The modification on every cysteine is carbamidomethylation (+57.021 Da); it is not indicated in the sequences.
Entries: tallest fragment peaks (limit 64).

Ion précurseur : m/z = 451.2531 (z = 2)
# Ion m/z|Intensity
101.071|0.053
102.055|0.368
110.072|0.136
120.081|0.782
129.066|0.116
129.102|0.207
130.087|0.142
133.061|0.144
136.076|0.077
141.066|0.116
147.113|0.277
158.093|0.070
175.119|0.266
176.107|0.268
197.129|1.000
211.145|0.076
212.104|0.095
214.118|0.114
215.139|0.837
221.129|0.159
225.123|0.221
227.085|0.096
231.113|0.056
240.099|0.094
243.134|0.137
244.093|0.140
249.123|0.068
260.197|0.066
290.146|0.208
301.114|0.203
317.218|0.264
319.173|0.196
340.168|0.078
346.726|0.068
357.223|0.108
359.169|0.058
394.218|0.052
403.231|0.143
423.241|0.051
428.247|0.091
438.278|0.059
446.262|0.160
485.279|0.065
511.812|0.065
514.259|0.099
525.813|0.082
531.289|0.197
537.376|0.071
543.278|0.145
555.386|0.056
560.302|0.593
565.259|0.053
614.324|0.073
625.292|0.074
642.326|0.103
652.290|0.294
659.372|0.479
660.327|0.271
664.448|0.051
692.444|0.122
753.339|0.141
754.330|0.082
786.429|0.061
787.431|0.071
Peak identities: 147.113 y1+ +K | 260.197 y2+ +L | 317.218 y3+ +G | 446.262 y4+ +E | 560.302 y5+ +N | 659.372 y6+ +V | 243.134 b2+ +EL | 129.102 y1-H2O+ | 130.087 y1-NH3+ | 428.247 y4-H2O+ | 543.278 y5-NH3+ | 225.123 b2-H2O+ | 102.055 a1+ | 215.139 a2+ | 301.114 NEG internal
Top candidate: ELVNEGLK
Match probability: 99%
Chemical formula: C39H68N10O14
Error: +0.0 ppm
Matched intensity: 38%
Precursor neutral mass: 900.492 Da
Order taken from the database: E1-L2

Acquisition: Proteins were digested with trypsin. Tandem mass spectra were obtained on Q Exactive HF by means of HCD fragmentation.